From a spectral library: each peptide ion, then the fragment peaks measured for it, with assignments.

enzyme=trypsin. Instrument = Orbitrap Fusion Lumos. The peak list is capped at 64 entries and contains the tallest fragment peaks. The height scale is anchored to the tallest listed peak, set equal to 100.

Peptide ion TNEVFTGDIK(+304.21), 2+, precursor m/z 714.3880
```
201.123	5 int EV-CO
216.097	48 b2
226.828	5
229.118	3 int EV
230.169	3
232.177	3
244.092	9 int NE
247.144	3 int VF
249.123	5 int FT
274.103	4 int TGD
305.213	6 whole tag
317.145	6 a3
327.129	7 b3-H2O
328.113	16 b3-NH3
343.160	9 int NEV
345.140	100 b3
381.176	7
388.287	4
399.186	12
416.212	6 a4
421.171	5 int FTGD
426.198	4 b4-H2O
427.181	8 b4-NH3
444.208	14 b4
447.187	3
451.319	62 y1
483.779	3 y6-H2O²⁺
492.207	3
500.233	1
506.260	1
522.339	2
546.255	3
563.400	1
564.403	44 y2
573.266	1 b5-H2O
574.249	2 b5-NH3
591.274	2 b5
679.429	14 y3
680.362	1
692.325	1 b6
705.448	1
718.442	2 y4-H2O
735.454	1
736.451	49 y4
793.473	2
819.487	4 y5-H2O
837.498	51 y5
847.483	2
966.555	7 y6-H2O
984.566	48 y6
1083.635	8 y7
1212.666	1 y8
1250.745	1
1266.777	3
1267.771	3
1268.777	3
```
Assignment confidence: very high, 99%

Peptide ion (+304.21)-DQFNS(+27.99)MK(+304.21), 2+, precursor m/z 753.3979
```
226.811	20
226.827	54
230.170	30
233.179	7
305.214	24 whole tag
364.149	5
388.289	12
420.211	6
420.241	83 b1
420.636	6
437.815	5
451.319	46 y1
477.040	7
520.302	8 a2
539.294	7
548.298	31 b2
582.065	6
582.358	14 y2
584.995	5
617.335	10
631.221	6
640.333	13
651.374	7
654.359	14
667.369	16 a3
677.078	7
679.373	8 y3-H2O
695.369	27 b3
697.385	20 y3
725.429	8
730.392	21
744.881	8 parent-NH3²⁺
745.379	10 parent-NH3²⁺ iso1
781.420	8
809.411	32 b4
811.430	26 y4
878.428	18
914.404	6
924.433	20 b5
958.496	19 y5
1009.464	7
1027.480	9 a6
1034.359	6
1055.474	10 b6
1068.538	8 y6-H2O
1069.528	15 y6-NH3
1073.496	7
1086.554	30 y6
1155.992	6
1184.543	5
1201.568	17
1257.609	7
1273.621	10
1276.621	15
1285.163	6
1298.639	14
1327.628	18
1333.636	13
1344.657	100
1347.672	30
1348.667	50
1349.673	58
1350.671	86
```
Assignment confidence: high, 90%

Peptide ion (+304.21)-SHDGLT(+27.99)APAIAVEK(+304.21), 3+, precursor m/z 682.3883
```
221.084	2
225.042	2
226.821	32
230.169	6
239.094	5
254.185	2
255.145	2
282.181	4 int PAI
299.061	2
305.214	5 whole tag
322.669	11 b3²⁺
351.180	26 b4²⁺
353.217	6 int APAI
378.701	3
384.719	3
388.288	3
393.724	21
407.721	9 b5²⁺
440.234	9
449.240	100
451.319	29 y1
470.761	6
472.242	4 b6²⁺
484.758	53
492.756	6
507.760	20 b7²⁺
508.340	6
529.305	5 b2
533.285	17
556.290	5 b8²⁺
577.810	4
580.361	33 y2
591.806	36 b9²⁺
605.392	4
637.379	4
644.331	4 b3
648.347	3 b10²⁺
667.404	8
673.395	4
679.428	20 y3
701.351	6 b4
711.377	2
716.740	2
735.468	2
745.370	3
750.466	27 y4
814.438	7 b5
835.500	2
863.553	7 y5
897.472	10
934.590	3 y6
942.496	4
968.513	5
986.521	4 a7
1005.107	2
1014.516	7 b7
1031.640	6 y7
1155.945	2
1182.604	3 b9
1637.772	2
```
Assignment confidence: high, 85%

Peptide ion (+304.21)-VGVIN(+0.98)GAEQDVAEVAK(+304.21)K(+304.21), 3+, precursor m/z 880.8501
```
226.818	77
230.170	14
233.184	9
305.214	11 whole tag
387.529	6
388.286	7
398.729	7
404.282	13 b1
420.014	6
434.750	8
451.320	28 y1
461.303	11 b2
477.064	8
534.320	9
538.353	29
560.372	19 b3
615.382	7
633.388	20
667.390	9
673.457	33 b4
676.938	10 y7²⁺
725.838	8
745.459	8
764.446	100
767.388	9
788.483	23 b5
796.453	22
798.480	8 y9²⁺
867.487	33
875.177	12 parent-NH3³⁺
892.943	9
893.439	17
907.431	11
911.757	6
912.826	7
927.034	13 y12²⁺
954.657	10 y3
984.548	13 y13²⁺
1014.559	22
1128.651	8
1206.694	8
1240.206	22
1242.208	16
1243.709	9
1253.820	11
1288.665	15 b10
1822.928	7
2384.666	7
```
Assignment confidence: very high, 99%